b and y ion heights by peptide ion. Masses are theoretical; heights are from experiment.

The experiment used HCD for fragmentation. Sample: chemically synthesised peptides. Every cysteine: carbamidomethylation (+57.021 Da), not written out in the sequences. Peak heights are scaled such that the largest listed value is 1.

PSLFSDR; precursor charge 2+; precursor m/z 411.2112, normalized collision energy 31
175.119 0.27 y1
185.092 0.36 b2
290.146 0.03 y2
298.176 0.09 b3
319.169 0.01 y5 2+
377.178 0.17 y3
445.245 0.02 b4
524.246 0.47 y4
532.277 0.01 b5
637.330 0.59 y5
724.362 1.00 y6

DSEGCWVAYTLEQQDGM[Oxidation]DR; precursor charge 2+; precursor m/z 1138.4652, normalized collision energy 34
175.119 1.00 y1
203.066 0.14 b2
332.109 0.17 b3
389.130 0.28 b4
494.203 0.90 y4
609.230 0.26 y5
737.288 0.16 y6
865.347 0.45 y7
905.346 0.10 b8
994.389 0.67 y8
1107.474 0.62 y9
1208.521 0.95 y10
1371.584 0.90 y11
1411.583 0.12 b12
1442.622 0.99 y12
1541.690 0.41 y13
1727.769 0.13 y14

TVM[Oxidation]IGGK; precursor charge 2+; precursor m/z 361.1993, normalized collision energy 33
147.113 0.12 y1
201.123 0.05 b2
461.243 0.05 b4
518.264 0.17 b5
575.286 1.00 b6